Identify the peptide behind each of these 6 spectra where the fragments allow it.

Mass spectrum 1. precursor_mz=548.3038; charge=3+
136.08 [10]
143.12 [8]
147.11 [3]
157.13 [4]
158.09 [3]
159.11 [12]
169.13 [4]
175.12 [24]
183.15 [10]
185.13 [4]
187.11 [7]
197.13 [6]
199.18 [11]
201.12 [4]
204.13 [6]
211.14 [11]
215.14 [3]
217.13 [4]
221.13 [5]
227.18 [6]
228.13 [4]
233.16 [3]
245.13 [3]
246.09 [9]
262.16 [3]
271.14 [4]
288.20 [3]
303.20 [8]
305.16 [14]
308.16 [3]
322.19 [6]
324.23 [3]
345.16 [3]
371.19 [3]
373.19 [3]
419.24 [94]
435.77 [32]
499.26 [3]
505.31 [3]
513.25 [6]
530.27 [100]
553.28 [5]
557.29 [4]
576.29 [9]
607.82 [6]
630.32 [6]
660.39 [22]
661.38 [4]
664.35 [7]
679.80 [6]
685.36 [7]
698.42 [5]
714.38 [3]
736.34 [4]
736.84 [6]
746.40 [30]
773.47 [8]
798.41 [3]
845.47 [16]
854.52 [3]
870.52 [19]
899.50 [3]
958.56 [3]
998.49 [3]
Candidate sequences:
- SVLDAAQIVGLNC[+71.0371]LR (prob. 75%)
Assigned peaks:
158.09 → y(1)-NH3
159.11 → a(2)
175.12 → y(1)
187.11 → b(2)
288.20 → y(2)
557.29 → b(6)
576.29 → y(4)
685.36 → b(7)
746.40 → y(6)
845.47 → y(7)
958.56 → y(8)

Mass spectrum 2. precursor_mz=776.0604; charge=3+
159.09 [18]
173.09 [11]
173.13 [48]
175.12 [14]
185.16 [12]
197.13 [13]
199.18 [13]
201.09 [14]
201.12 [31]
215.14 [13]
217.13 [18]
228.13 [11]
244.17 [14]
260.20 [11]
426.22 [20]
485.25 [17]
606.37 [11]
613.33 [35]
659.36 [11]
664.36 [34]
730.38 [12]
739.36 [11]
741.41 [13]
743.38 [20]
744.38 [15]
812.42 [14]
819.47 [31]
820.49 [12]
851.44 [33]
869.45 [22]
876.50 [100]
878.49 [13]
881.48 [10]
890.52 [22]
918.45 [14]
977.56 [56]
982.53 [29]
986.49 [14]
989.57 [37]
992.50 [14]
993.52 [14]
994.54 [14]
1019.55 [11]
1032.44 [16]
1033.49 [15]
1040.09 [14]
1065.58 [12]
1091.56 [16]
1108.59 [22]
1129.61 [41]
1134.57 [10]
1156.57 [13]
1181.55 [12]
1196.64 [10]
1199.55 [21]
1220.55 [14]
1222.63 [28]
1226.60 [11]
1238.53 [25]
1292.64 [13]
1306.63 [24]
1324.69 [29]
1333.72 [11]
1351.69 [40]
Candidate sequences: unknown

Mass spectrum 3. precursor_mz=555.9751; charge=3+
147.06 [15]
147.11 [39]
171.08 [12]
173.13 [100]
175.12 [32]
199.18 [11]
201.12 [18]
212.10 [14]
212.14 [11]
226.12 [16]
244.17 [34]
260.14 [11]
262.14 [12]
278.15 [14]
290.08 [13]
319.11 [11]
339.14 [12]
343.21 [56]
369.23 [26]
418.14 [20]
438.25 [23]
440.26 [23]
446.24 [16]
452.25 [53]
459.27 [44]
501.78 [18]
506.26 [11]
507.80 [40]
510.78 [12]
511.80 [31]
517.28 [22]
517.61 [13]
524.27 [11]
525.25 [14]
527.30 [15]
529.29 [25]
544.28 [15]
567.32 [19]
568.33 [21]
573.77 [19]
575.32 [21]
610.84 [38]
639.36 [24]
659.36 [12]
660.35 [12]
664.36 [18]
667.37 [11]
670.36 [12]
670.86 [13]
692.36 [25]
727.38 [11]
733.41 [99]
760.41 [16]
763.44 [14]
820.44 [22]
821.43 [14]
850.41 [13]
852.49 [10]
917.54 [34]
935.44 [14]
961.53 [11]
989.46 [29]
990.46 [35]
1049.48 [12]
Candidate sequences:
- SLGTRPPH[+57.0215]VFAIADK (prob. 70%)
Assigned peaks:
147.11 → y(1)
173.13 → a(2)
201.12 → b(2)
262.14 → y(2)
452.25 → b(8)++
501.78 → b(9)++
567.32 → y(10)-H2O++
575.32 → b(10)++
610.84 → b(11)++
664.36 → y(6)
667.37 → b(12)++
733.41 → y(13)++
760.41 → b(14)++
763.44 → y(7)

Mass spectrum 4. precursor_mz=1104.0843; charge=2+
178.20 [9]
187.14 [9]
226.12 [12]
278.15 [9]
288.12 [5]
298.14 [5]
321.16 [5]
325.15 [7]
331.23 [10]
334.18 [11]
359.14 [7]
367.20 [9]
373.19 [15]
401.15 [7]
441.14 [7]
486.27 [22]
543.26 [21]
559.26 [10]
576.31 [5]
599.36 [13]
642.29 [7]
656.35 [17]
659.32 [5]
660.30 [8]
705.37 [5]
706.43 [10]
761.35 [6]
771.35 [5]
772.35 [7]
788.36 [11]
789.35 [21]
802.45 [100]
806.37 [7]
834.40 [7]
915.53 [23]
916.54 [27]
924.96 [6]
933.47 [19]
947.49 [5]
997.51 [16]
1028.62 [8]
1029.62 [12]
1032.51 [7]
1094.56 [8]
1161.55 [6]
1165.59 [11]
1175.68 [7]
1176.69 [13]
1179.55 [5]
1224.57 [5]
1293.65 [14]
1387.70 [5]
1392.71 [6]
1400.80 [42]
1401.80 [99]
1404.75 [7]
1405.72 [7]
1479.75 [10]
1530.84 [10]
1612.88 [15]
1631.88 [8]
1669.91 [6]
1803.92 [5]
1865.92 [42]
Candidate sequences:
- TLKPGTMSPKAFLEEAQVMK via the M+1 peak (prob. 85%)
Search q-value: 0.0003
Assigned peaks:
187.14 → a(2)
278.15 → y(2)
705.37 → y(6)
834.40 → y(7)
947.49 → y(8)
1094.56 → y(9)
1165.59 → y(10)

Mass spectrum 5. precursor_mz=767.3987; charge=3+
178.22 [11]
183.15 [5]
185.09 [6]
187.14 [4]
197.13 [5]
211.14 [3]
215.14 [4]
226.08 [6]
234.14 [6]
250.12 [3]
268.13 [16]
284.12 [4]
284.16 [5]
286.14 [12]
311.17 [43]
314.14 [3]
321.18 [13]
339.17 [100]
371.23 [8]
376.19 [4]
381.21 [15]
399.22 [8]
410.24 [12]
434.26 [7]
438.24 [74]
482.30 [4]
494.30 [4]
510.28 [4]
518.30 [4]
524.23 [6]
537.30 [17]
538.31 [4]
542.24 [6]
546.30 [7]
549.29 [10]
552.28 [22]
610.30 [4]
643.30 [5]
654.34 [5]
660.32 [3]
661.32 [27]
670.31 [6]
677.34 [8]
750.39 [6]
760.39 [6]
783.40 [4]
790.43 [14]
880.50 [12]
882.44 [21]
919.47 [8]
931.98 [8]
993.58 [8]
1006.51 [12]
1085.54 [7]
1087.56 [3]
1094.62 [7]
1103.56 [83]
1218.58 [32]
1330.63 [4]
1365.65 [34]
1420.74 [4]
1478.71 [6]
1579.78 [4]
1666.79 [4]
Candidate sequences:
- AN[-17.0265]GIVVPSTIFDPSELQDLSSK (prob. 40%)
Assigned peaks:
185.09 → internal PS
187.14 → internal TI-CO
197.13 → internal VP
215.14 → internal TI
226.08 → b(3)
234.14 → y(2)
268.13 → internal N[-17.0265]GI
284.16 → internal VPS
286.14 → internal PST
311.17 → a(4)
321.18 → y(3)
339.17 → b(4)
376.19 → internal IFD
399.22 → internal PSTI
410.24 → a(5)
434.26 → y(4)
438.24 → b(5)
537.30 → b(6)
549.29 → y(5)
552.28 → y(10)++
660.32 → y(6)-NH3
661.32 → internal PSTIFD
677.34 → y(6)
790.43 → y(7)
882.44 → y(16)++
919.47 → y(8)
931.98 → y(17)++
1006.51 → y(9)
1085.54 → y(10)-H2O
1103.56 → y(10)
1218.58 → y(11)
1365.65 → y(12)
1579.78 → y(14)
1666.79 → y(15)

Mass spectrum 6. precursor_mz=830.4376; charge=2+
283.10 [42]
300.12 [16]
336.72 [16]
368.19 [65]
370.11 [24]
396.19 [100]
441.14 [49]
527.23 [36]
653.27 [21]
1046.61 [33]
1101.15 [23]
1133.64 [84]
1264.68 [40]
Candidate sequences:
- QN[-17.0265]GLMSGLMQMLLLK (prob. 25%)
- Q[-17.0265]NGLMSGLMQMLLLK (prob. 10%)
Assigned peaks for the first candidate:
283.10 → b(3)
368.19 → a(4)
396.19 → b(4)
527.23 → b(5)
653.27 → b(7)-H2O
1046.61 → y(9)
1133.64 → y(10)
1264.68 → y(11)

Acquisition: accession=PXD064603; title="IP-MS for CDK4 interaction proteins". Sample organism: Homo sapiens. The sample: strain: HEK-293T; material: cells; genotype: Flag empty vector; treatment: anti-Flag immunoprecipitation; time: 48 h after transfection; extract: Flag M2-agarose pull-down, SDS-PAGE. Cleaved with trypsin. Instrument and fragmentation method: Orbitrap Fusion Lumos, HCD.